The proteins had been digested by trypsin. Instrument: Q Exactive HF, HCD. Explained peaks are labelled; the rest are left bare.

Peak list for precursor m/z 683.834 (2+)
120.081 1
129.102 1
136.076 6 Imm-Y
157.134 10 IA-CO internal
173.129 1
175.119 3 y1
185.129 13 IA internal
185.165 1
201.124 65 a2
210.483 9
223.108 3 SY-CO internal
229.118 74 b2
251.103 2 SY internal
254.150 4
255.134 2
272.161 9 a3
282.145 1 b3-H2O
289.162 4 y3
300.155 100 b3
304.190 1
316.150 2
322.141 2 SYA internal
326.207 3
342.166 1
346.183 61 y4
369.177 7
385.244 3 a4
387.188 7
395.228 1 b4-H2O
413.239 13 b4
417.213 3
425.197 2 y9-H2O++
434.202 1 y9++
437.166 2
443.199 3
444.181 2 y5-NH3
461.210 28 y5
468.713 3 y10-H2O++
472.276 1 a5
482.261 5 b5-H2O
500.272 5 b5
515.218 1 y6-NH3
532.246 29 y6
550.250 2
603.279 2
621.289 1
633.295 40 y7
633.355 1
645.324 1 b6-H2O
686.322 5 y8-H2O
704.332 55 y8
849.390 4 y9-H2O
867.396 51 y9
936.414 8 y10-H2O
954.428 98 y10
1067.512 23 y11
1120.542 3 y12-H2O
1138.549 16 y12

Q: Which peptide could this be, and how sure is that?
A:
1. DIALSYATAN[Deamidated]GGGR - firm

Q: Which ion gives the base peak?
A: The ion at m/z 300.155 is b3, corresponding to the first 3 residues (DIA), charge 1+.

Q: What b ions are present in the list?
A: b2, b3, b4 and b5.

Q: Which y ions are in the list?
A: y1, y3, y4, y5, y6, y7, y8, y9, y10, y11 and y12.